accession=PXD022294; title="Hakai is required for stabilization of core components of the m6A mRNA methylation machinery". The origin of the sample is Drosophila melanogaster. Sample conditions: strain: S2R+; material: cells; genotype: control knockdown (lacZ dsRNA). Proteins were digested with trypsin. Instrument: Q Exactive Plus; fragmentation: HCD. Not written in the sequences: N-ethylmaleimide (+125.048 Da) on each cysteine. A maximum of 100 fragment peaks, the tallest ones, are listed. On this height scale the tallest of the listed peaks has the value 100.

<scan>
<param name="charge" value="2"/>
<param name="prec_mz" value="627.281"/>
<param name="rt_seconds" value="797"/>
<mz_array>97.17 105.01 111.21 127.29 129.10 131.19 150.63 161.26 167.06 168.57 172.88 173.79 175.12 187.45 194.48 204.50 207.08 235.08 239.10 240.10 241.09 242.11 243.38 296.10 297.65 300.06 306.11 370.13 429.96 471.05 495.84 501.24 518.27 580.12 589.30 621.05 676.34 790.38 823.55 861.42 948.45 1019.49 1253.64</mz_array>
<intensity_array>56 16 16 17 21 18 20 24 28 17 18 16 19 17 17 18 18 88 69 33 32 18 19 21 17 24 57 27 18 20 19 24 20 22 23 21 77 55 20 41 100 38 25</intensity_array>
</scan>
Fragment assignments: 175.12 = y1, 207.08 = a2, 235.08 = b2, 242.11 = b3-CH4SO, 306.11 = b3, 501.24 = y4-NH3, 518.27 = y4, 589.30 = y5, 676.34 = y6, 790.38 = y7, 861.42 = y8, 948.45 = y9, 1019.49 = y10
Suggested sequence: M(+15.99)SASANSATQNR
How sure: very strong
Mods: oxidation on M1
Formula: C46H80N18O21S
Calculated monoisotopic mass: 1252.5466 Da
Intensity explained: 45%
Bonds covered: 8 of 11
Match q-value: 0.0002
Precursor neutral mass: 1252.547 Da